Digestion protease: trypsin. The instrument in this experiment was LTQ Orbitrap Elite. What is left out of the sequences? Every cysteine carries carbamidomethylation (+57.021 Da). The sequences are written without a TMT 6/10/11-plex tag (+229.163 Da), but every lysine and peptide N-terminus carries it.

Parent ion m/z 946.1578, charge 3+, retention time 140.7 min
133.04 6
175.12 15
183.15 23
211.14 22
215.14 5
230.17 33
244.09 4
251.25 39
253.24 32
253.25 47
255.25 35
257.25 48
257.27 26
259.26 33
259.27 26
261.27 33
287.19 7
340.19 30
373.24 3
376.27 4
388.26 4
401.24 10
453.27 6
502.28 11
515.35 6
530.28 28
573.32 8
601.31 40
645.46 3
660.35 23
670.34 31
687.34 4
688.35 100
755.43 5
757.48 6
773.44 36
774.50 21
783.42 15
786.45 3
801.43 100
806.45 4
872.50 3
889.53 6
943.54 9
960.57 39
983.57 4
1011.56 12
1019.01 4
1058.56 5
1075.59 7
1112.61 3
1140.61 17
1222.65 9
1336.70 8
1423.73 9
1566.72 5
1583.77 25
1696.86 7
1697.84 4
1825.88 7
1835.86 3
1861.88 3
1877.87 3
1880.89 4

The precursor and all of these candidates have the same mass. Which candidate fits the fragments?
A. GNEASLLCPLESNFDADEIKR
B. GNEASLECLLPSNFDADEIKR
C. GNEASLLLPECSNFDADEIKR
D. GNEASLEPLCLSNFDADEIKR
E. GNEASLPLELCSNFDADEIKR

E (GNEASLPLELCSNFDADEIKR).

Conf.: high
Assignments:
* 175.12 = y1
* 645.46 = y3
* 774.50 = y4
* 889.53 = y5
* 960.57 = y6
* 1075.59 = y7
* 1222.65 = y8
* 1336.70 = y9
* 1423.73 = y10
* 1583.77 = y11
* 1696.86 = y12
* 1825.88 = y13
* 287.19 = b1
* 401.24 = b2
* 530.28 = b3
* 601.31 = b4
* 688.35 = b5
* 801.43 = b6
* 1011.56 = b8
* 1140.61 = b9
* 515.35 = y2-17
* 757.48 = y4-17
* 872.50 = y5-17
* 943.54 = y6-17
* 1058.56 = y7-17
* 660.35 = y9-17^2
* 1566.72 = y11-17
* 670.34 = b5-18
* 783.42 = b6-18
* 373.24 = a2
* 502.28 = a3
* 573.32 = a4
* 773.44 = a6
* 983.57 = a8
* 1112.61 = a9
* 183.15 = int(LP-28)
* 211.14 = int(LP)
* 244.09 = int(NE)
* 340.19 = int(PLE)
* 453.27 = int(LPLE)
* 133.04 = immonium C(cam)
* 230.17 = cleaved tag